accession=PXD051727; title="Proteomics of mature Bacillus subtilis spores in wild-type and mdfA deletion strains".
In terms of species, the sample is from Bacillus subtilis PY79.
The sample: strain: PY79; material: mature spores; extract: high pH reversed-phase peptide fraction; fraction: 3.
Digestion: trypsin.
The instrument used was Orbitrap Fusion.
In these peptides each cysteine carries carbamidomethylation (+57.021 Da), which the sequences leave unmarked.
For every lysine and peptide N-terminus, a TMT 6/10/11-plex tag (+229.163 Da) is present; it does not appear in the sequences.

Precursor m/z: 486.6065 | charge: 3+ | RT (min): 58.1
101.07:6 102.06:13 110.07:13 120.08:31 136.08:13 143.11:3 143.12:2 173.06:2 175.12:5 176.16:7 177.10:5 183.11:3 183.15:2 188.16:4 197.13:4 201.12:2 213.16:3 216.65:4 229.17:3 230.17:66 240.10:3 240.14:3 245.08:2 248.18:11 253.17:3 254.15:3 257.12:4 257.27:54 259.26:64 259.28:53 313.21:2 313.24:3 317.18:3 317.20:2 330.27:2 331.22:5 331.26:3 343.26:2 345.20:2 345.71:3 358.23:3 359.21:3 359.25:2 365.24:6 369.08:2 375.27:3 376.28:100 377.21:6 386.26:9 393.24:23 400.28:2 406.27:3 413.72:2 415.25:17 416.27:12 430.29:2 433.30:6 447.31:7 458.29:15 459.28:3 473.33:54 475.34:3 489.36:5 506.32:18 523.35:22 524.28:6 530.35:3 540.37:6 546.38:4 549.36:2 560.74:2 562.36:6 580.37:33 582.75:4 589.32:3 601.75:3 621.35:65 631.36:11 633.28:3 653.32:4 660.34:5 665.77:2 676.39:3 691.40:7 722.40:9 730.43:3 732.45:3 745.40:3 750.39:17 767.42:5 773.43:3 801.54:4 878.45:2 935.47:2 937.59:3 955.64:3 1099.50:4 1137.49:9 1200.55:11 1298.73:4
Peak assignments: 101.07: imm Q, 102.06: imm E, 120.08: imm F, 136.08: imm Y, 230.17: cleaved tag, 359.25: y1-NH3, 365.24: a1, 376.28: y1, 393.24: b1, 506.32: b2, 523.35: y2, 562.36: y3-H2O, 580.37: y3, 621.35: b3, 691.40: y4-NH3, 722.40: a4, 750.39: b4, 878.45: b5, 935.47: b6
Top candidate: YLDEQGFK
ID confidence: 99%
Runners-up: n/a
Mods: only the fixed ones; Formula: C62[13C]8H106N12[15N]2O19; Monoisotopic mass: 1456.7968 Da; Mass error: +0.6 ppm; Explained intensity: 44%; Bond coverage: 7 of 7; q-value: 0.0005; Observed mass: 1456.798 Da